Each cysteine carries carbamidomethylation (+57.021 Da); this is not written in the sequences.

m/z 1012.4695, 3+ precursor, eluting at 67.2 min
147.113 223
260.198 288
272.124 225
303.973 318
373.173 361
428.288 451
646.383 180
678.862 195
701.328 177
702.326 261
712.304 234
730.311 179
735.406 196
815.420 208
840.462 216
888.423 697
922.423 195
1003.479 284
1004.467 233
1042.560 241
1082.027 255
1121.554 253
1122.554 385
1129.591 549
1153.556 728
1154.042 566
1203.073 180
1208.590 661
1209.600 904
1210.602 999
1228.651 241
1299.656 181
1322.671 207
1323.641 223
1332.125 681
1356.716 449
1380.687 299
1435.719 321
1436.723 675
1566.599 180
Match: VGDTPCVGSGGYADN(+0.98)DIGAVSTTGHGESILK, probability 70%
Measured neutral mass: 3034.387 Da
Explained peaks: 1332.125 y27^2; 1154.042 y24^2; 1129.591 y11; 1356.716 y14; 373.173 b4; 260.198 y2; 1082.027 y22^2; 1228.651 y12; 1042.560 y10; 272.124 b3; 147.113 y1; 840.462 y8; 735.406 y15^2; 678.862 y14^2; 646.383 y6; 1566.599 b16

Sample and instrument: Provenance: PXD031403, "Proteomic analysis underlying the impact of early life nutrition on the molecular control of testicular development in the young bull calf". The biological source of the sample is Bos taurus. Conditions of this sample: material: testes parenchyma. Peptides were generated by digestion with trypsin. MS/MS on Q Exactive, fragmentation by HCD.